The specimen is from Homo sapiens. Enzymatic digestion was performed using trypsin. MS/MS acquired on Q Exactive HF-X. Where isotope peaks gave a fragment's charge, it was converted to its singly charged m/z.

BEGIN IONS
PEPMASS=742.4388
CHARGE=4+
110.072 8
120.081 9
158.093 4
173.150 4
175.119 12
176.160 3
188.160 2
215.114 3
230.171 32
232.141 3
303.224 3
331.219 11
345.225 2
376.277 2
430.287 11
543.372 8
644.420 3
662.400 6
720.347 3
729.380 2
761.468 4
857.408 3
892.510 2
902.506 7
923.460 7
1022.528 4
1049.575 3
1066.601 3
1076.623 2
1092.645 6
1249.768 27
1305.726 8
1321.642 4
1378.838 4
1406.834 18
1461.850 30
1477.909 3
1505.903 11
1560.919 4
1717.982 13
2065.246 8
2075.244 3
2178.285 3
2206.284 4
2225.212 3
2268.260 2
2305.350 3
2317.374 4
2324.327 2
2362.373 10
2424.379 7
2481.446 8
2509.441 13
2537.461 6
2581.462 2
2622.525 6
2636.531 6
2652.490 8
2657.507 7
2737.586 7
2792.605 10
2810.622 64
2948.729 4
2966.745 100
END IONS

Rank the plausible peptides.
(tmt)-TVITEEFK(tmt)VPDK(tmt)MVGFIIGR
Chance of being right: 99%

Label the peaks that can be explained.
imm. F 120.081
y1-NH3 158.093
y1 175.119
y2-NH3 215.114
whole tag 230.171
y2 232.141
a1 303.224
b1 331.219
y3 345.225
b2 430.287
b3 543.372
b4 644.420
y6 662.400
y7 761.468
y8 892.510
b6 902.506
b7 1049.575
y9 1249.768
a8 1378.838
b8 1406.834
y11 1461.850
a9 1477.909
b9 1505.903
y12 1560.919
b11 1717.982
y14 2065.246
b12 2075.244
a13 2178.285
b13 2206.284
b14 2305.350
b15 2362.373
y17 2424.379
a16 2481.446
b16 2509.441
y18 2537.461
b17 2622.525
y19 2636.531
precursor 2966.745

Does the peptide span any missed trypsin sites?
2 altogether: after K8 and K12.

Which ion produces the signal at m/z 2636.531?
That peak, m/z 2636.531, is y19: the last 19 residues (VITEEFKVPDKMVGFIIGR), charge 1+.

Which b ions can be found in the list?
b1, b2, b3, b4, b6, b7, b8, b9, b11, b12, b13, b14, b15, b16 and b17.

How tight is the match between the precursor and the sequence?
Theory gives m/z 742.4394; the error is then -0.8 ppm.